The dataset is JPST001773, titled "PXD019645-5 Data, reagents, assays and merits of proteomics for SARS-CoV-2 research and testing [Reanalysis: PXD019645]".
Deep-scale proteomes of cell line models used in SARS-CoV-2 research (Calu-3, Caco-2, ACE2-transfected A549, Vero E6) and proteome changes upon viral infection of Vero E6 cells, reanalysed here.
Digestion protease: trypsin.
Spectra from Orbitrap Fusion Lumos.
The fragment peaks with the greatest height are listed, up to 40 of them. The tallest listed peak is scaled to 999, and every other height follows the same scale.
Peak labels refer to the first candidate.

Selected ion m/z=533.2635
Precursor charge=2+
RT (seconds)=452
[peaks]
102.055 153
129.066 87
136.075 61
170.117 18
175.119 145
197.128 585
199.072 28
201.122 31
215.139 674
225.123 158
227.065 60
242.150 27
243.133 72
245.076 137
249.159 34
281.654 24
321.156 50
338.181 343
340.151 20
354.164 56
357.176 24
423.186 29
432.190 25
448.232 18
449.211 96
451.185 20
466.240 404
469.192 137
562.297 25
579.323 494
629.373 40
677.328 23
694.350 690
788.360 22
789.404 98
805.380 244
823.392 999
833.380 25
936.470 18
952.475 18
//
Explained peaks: 102.06 (a1), 136.08 (imm. Y), 175.12 (y1), 215.14 (a2), 225.12 (b2-H2O), 227.07 (internal-ED-H2O), 242.15 (internal-LQ), 243.13 (b2), 245.08 (internal-ED), 281.65 (y4-NH3++), 321.16 (y2-NH3), 338.18 (y2), 354.16 (b3-H2O), 357.18 (internal-DLQ), 448.23 (y3-H2O), 449.21 (y3-NH3), 466.24 (y3), 469.19 (b4-H2O), 562.30 (y4-NH3), 579.32 (y4), 677.33 (y5-NH3), 694.35 (y5), 805.38 (y6-H2O), 823.39 (y6), 936.47 (y7)
Likeliest peptide: EIEDLQYR (99%)
Precursor error: -1.3 ppm; Measured neutral mass: 1064.512 Da